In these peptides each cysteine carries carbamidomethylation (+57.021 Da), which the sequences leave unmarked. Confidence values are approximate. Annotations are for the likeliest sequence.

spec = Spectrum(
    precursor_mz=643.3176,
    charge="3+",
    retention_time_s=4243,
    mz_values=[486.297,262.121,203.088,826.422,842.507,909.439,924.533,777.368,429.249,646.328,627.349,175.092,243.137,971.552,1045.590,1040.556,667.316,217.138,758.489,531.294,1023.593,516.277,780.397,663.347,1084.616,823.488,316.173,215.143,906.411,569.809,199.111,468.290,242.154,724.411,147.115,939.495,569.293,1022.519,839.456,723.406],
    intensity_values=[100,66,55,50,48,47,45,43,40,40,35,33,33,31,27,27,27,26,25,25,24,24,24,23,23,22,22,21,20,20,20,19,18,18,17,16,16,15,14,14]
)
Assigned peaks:
| m/z | ion |
|---|---|
| 531.294 | y4 |
| 646.328 | y5 |
| 777.368 | y6 |
| 906.411 | y7 |
| 667.316 | b6 |
| 780.397 | b7 |
| 909.439 | b8 |
| 1022.519 | b9 |
Candidate: TVHDDVLELEMDELNR
P(correct): 90%
Calculated monoisotopic mass: 1926.8993 Da | Explained intensity: 20% | Cleavages seen: 7 of 15 | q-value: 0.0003 | Source protein: DNA-dependent protein kinase catalytic subunit (PRKDC, P78527) | Organism: Homo sapiens | Order not fixed by the main ion series: T1-V6, E13-R16

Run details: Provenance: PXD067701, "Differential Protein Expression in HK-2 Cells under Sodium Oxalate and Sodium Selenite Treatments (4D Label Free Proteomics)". Sample source (organism): Homo sapiens. Sample details: strain: HK-2; material: cells. Cleavage enzyme: trypsin. Mass spectrometer: Q Exactive. Fragmentation method: HCD.